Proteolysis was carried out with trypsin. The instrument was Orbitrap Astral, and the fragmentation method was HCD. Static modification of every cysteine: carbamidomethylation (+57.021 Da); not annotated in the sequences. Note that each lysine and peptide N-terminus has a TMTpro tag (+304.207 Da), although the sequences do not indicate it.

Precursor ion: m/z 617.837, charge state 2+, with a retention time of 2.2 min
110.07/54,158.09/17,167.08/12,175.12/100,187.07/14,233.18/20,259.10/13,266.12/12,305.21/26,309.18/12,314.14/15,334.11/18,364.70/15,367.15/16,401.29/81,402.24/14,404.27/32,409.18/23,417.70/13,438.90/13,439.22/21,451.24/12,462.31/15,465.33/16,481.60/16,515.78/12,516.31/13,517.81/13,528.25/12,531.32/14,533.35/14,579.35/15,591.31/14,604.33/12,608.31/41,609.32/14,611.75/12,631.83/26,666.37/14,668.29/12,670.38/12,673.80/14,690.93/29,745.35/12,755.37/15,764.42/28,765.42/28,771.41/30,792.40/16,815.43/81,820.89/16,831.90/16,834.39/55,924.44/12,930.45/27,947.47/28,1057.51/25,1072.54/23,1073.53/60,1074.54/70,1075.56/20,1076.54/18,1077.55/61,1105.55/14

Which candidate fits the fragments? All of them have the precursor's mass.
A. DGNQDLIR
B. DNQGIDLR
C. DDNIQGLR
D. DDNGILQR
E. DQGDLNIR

DGNQDLIR, listed as A. A count of matched b and y ions gives 7 for A, 4 for B, 3 for C, 2 for D and 3 for E.

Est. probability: 99%
Assigned peaks: 175.12: y1; 401.29: y3; 516.31: y4; 815.43: y7; 591.31: b3; 834.39: b5; 947.47: b6; 158.09: y1-17; 930.45: b6-17; 609.32: precursor-17^2; 305.21: whole tag